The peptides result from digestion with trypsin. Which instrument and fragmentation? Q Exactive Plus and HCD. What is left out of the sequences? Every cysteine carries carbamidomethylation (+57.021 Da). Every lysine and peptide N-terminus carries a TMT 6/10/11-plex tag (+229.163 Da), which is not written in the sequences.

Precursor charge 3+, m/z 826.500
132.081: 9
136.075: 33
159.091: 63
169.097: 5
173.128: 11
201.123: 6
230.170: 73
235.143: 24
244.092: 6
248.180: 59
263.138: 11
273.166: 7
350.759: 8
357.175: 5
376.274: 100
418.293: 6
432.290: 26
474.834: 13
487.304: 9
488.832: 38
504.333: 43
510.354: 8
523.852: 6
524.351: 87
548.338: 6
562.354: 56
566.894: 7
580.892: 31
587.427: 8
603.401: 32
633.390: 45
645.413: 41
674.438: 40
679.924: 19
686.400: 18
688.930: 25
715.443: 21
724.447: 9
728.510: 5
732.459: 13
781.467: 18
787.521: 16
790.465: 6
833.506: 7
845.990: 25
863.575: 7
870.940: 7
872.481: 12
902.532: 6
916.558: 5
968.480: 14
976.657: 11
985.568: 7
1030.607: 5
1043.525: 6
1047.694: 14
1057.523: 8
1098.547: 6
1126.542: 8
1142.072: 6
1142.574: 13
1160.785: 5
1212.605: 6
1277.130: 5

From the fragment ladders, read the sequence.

Precursor m/z = 826.500, charge = 3+, neutral mass = 2476.478 Da.

y series | from C-terminus | start H2O + H+ (19.018):
y1 376.274: +357.256 = K(+229.16)
y2 504.333: +128.059 = Q
y3 603.401: +99.068 = V
y4 674.438: +71.037 = A
y5 787.521: +113.083 = L/I
y6 916.558: +129.037 = E
y7 1030.607: +114.049 = N
From the final y ion to the full peptide (MH+): 1446.88 = residues left unassigned

Series: b; read from: N-terminus; start: a proton (1.007):
b1 587.427: +586.420 = K(+229.16) with the terminal +229.16
b3 863.575: +276.148 = possibly L/I + Y (order not shown)
b4 976.657: +113.082 = L/I
b5 1047.694: +71.037 = A
b6 1160.785: +113.091 = L/I

From b 1160.785, y 1030.607 and the neutral mass: 287.10 = residues left unassigned

Sequence with mass gaps: K[276.148 Da]LAL[287.10 Da]NELAVQK. I and L are not distinguished.

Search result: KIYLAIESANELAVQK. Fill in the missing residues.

Gap 276.148 -> IY (276.147)
Gap 287.10 -> ESA (287.112)
Whole peptide: calculated 2476.487 Da, measured 2476.478.

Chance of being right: 99%
Assignments:
ion	m/z
y1	376.274
y2	504.333
y3	603.401
y4	674.438
y5	787.521
y6	916.558
y7	1030.607
b1	587.427
b2++	350.759
b3	863.575
b3++	432.290
b4	976.657
b4++	488.832
b5	1047.694
b5++	524.351
b6	1160.785
b6++	580.892
b7++	645.413
b8++	688.930
b9++	724.447
b10++	781.467
b11++	845.990
b12++	902.532
y2-NH3	487.304
b8-H2O++	679.924
b9-H2O++	715.443
int(NE)	244.092
int(NEL)	357.175
immonium Y	136.075
intact tag	230.170